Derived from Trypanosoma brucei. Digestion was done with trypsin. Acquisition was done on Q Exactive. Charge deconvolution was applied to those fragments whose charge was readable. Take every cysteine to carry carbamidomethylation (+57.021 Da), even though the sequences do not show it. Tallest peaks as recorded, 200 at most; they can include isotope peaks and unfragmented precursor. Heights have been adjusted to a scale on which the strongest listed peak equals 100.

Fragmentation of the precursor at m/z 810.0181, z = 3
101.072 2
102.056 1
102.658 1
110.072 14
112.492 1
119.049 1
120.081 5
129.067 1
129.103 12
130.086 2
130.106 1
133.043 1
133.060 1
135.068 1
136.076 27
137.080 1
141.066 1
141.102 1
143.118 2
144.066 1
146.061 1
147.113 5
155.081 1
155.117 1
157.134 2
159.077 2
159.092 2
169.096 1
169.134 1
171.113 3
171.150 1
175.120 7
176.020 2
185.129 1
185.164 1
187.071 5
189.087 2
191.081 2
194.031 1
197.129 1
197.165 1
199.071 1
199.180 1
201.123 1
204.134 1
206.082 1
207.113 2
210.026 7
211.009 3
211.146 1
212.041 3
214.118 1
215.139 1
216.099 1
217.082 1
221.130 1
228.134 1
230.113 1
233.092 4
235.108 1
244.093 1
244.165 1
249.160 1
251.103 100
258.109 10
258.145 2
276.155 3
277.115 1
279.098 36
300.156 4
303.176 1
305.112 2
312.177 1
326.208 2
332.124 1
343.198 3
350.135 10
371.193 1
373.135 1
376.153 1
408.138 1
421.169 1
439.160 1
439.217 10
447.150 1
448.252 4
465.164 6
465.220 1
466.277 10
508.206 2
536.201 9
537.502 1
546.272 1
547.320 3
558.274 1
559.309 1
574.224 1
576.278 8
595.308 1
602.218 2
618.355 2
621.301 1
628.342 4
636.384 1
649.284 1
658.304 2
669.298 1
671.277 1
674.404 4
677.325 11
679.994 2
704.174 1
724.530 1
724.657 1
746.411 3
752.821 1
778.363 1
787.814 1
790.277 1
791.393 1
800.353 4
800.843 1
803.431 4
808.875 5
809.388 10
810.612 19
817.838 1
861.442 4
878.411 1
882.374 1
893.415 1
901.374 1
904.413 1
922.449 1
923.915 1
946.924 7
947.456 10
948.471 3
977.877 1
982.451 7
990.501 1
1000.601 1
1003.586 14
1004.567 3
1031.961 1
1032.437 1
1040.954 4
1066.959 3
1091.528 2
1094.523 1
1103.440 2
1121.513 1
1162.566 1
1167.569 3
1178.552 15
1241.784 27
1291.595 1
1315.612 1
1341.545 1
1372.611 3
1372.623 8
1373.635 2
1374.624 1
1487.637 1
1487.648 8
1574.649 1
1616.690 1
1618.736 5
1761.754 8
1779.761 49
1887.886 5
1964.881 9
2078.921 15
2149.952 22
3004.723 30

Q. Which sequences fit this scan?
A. DYADAIYEDGHGMEAITHYEK 0.99

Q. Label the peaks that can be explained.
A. y1 147.113; y2 276.155; y3 439.217; y4 576.278; y5 677.325; y7 861.442; y8 990.501; y9 1121.513; y10 1178.552; y11 1315.612; y11^2 658.304; y12 1372.623; y13 1487.648; y14 1616.690; y15 1779.761; y16^2 946.924; y17^2 982.451; y18 2078.921; y19 2149.952; b2 279.098; b3 350.135; b4 465.164; b5 536.201; b6 649.284; y1-18 129.103; y1-17 130.086; y2-18 258.145; y4-18 558.274; y14-17^2 800.353; y15-18 1761.754; y19-17^2 1066.959; b3-18 332.124; b4-18 447.150; a2 251.103; a5 508.206; AI-28 internal 157.134; AD-28 internal 159.077; AI internal 185.129; AD internal 187.071; IT-18 internal 197.129; YA-28 internal 207.113; IT internal 215.139; YA internal 235.108; ADA internal 258.109; DAI internal 300.156; ADAI internal 371.193; YED internal 408.138; YADA internal 421.169; EDGH internal 439.160; Imm-E 102.056; Imm-H 110.072; Imm-Y 136.076; y1-18 M+1 130.106; Imm-Y M+1 137.080; y12 M+1 1373.635

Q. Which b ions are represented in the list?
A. b2, b3, b4, b5 and b6.

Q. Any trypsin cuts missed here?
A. None present.

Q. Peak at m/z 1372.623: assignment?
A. The ion y12 accounts for m/z 1372.623: the last 12 residues (GHGMEAITHYEK), charge 1+.